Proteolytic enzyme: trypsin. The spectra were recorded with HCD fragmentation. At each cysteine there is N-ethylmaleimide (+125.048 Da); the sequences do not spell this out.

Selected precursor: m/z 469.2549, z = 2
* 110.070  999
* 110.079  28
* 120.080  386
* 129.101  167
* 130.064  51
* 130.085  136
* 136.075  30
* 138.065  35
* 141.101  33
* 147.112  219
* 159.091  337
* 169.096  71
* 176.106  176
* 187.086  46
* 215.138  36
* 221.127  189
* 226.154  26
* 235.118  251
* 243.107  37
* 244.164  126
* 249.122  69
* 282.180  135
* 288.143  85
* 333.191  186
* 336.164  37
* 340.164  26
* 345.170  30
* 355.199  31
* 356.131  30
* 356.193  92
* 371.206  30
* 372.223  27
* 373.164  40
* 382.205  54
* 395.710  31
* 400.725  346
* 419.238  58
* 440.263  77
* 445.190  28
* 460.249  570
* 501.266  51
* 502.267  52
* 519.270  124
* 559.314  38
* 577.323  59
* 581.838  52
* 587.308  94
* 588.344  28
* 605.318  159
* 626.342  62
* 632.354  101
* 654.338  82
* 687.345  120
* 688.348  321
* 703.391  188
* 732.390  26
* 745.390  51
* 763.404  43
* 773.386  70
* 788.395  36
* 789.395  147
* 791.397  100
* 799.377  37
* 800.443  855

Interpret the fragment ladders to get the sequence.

Given a precursor m/z of 469.2549 and a charge of 2+, the neutral mass equals 936.495 Da.

y ladder, starting at 19.018 for water plus a proton, read from the C-terminus:
y1 147.112: +128.094 = K
y2 333.191: +186.079 = W
y3 519.270: +186.079 = W
y4 632.354: +113.084 = L/I
y5 703.391: +71.037 = A
y6 800.443: +97.052 = P
Remainder from the last y ion to MH+: 137.06 = H

b ions in order from the N-terminus, measured from a proton (1.007):
b2 235.118: +234.111 = maybe A + Y, or F + S, or H + P; order not shown
b4 419.238: +184.120 = maybe A + L/I; order not shown
b5 605.318: +186.080 = W
b6 791.397: +186.079 = W
Going from the last b ion to the whole peptide (MH+ minus water): 128.09 = K

It matches HPALWWK, which is 936.497 Da by calculation. Telling L from I takes more than these masses.

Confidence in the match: very high
Annotated peaks:
imm H	110.070
y6	800.443
parent-H2O^2+	460.249
y6^2+	400.725
imm W	159.091
b2	235.118
y1	147.112
y5	703.391
y2	333.191
y1-H2O	129.101
b5	605.318
y1-NH3	130.085
PAL internal	282.180
y3	519.270
y4	632.354
b6	791.397
b5-H2O	587.308
b3-H2O	288.143
PALWW internal	654.338
PA internal	169.096
b6-H2O	773.386
a5	577.323
b4	419.238
a6	763.404
WW internal	373.164
PA-CO internal	141.101
WW-CO internal	345.170
ALW internal	371.206